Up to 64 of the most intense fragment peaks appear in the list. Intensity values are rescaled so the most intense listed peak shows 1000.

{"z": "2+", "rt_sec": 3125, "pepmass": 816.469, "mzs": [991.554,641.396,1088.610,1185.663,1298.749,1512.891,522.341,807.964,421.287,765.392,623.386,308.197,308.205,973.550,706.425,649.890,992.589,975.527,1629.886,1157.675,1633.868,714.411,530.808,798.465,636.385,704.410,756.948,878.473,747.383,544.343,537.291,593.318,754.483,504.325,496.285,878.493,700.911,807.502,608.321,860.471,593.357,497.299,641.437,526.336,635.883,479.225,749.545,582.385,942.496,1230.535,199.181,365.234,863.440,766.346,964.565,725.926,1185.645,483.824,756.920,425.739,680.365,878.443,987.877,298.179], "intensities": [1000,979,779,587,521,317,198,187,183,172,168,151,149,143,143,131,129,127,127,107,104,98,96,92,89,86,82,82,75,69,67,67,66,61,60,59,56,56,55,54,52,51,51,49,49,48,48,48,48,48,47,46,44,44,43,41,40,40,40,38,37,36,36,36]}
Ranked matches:
1. ILGTKSDYLPPILTT (confidence 99%)
Mods: none | Chemical formula: C76H126N16O23 | Matched intensity: 65% | Bonds covered: 7 of 14 | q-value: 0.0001 | Residues the ladder does not order: I1-Y8
What each peak is: 544.343 = y5 | 641.396 = y6 | 754.483 = y7 | 878.473 = b8 | 991.554 = b9 | 496.285 = b9^2+ | 1088.610 = b10 | 1185.663 = b11 | 1298.749 = b12 | 649.890 = b12^2+ | 706.425 = b13^2+ | 1512.891 = b14 | 756.948 = b14^2+ | 526.336 = y5-H2O | 623.386 = y6-H2O | 860.471 = b8-H2O | 973.550 = b9-H2O | 199.181 = a2 | 1157.675 = a11 | 807.964 = parent-NH3^2+ | 421.287 = int(LPPI)

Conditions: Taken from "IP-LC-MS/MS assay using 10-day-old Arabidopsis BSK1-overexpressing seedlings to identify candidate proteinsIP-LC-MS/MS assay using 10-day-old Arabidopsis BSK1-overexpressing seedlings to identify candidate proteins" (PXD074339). Source species: Arabidopsis thaliana. The peptides come from proteins digested with trypsin. Fragment spectra were generated by CID and measured on timsTOF Pro.